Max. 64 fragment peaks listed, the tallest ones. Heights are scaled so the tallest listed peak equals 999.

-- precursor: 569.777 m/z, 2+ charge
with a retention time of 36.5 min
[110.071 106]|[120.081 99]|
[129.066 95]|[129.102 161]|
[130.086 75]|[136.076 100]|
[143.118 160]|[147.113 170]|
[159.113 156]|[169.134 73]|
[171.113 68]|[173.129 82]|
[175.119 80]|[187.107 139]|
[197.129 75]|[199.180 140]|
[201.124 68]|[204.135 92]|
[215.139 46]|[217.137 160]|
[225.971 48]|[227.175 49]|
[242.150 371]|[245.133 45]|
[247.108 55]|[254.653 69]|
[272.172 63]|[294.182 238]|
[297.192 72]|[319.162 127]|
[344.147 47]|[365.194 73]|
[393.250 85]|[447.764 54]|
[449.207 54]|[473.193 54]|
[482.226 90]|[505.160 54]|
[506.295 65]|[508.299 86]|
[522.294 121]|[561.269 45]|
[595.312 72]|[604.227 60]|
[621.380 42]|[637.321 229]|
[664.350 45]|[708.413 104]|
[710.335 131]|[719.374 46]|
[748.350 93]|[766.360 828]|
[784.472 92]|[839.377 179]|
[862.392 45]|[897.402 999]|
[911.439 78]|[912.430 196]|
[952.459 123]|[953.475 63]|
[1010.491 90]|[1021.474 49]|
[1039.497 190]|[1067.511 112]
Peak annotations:
147.113,y1 +K
294.182,y2 +F
393.250,y3 +V
522.294,y4 +E
637.321,y5 +D
319.162,y5^2
766.360,y6 +E
897.402,y7 +M
449.207,y7^2
1010.491,y8 +L
1067.511,y9 +G
129.066,b2 +AG
242.150,b3 +L
129.102,y1-H2O
130.086,y1-NH3
748.350,y6-H2O
561.269,parent-NH3^2
143.118,internal-GL-CO
171.113,internal-GL
217.137,internal-LM-CO
245.133,internal-LM
344.147,internal-DEV
505.160,internal-MEDE
120.081,Imm-F
Match: AGLMEDEVFK
Confidence: almost certain, 99%
Modifications: none; Elemental formula: C50H79N11O17S; Bonds covered: 9 of 9; Measured neutral mass: 1137.539 Da; Order taken from the database: none

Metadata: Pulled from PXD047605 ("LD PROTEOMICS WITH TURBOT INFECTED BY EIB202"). The sample is from Scophthalmus maximus. Conditions of this sample: material: liver lipid droplets; time: 48 hours post-injection; treatment: PBS injection (control). Proteins were proteolysed with trypsin. The fragmentation method was HCD, and the measurements were made on Q Exactive HF.